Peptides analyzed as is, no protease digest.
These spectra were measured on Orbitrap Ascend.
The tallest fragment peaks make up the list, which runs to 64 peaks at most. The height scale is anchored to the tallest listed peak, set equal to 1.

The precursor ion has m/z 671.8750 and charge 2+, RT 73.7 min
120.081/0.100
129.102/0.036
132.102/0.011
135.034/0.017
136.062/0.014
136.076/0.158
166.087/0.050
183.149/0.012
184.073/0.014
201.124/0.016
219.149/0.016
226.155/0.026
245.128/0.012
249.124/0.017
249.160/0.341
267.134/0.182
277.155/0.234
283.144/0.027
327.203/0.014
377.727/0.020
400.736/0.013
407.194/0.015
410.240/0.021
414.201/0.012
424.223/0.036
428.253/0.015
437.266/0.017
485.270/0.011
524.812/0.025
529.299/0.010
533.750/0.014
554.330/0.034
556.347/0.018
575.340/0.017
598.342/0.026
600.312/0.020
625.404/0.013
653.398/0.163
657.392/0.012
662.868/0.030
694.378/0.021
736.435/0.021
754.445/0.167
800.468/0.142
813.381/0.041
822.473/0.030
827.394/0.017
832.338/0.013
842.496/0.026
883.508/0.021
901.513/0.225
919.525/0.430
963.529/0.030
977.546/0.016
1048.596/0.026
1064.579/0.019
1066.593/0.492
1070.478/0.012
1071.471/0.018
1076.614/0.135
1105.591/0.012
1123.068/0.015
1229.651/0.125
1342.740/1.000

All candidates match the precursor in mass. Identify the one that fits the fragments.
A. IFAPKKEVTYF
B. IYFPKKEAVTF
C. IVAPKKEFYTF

Choice B, IYFPKKEAVTF.

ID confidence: confident, 99%
Interpreted peaks:
120.081	immonium F
136.076	immonium Y
166.087	y1
201.124	internal-VT
226.155	internal-PK
245.128	internal-FP
249.124	y2-H2O
249.160	a2
267.134	y2
277.155	b2
424.223	b3
428.253	internal-KEAV
554.330	internal-PKKEA
653.398	internal-PKKEAV
662.868	parent-H2O^2+
694.378	y6
822.473	y7
901.513	y8-H2O
919.525	y8
977.546	b8
1066.593	y9
1076.614	b9
1229.651	y10
1342.740	parent